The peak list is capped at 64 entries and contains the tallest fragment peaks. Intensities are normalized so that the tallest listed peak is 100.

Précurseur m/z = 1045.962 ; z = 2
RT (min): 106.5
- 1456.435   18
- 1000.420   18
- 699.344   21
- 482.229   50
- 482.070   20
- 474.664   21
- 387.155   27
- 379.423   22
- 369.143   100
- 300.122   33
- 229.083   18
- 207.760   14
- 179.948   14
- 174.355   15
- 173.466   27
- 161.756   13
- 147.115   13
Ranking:
#1 [+27.9949]-AEASIQAGAGDGEWEESEVK (confidence 0.40)
Observed mass: 2089.909 Da
Matched peaks:
147.12  y1
229.08  b2
300.12  b3
369.14  b4-H2O
387.16  b4
482.23  b5-H2O
699.34  b7

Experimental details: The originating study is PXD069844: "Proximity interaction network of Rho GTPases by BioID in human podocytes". The origin of the sample is Homo sapiens. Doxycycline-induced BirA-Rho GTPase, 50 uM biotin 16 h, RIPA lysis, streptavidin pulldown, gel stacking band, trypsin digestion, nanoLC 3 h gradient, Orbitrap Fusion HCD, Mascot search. Sample details: material: immortalized podocytes, streptavidin pulldown; treatment: BioID bait Cdc42; genotype: wild type. The protease used was trypsin. Acquired on Orbitrap Fusion.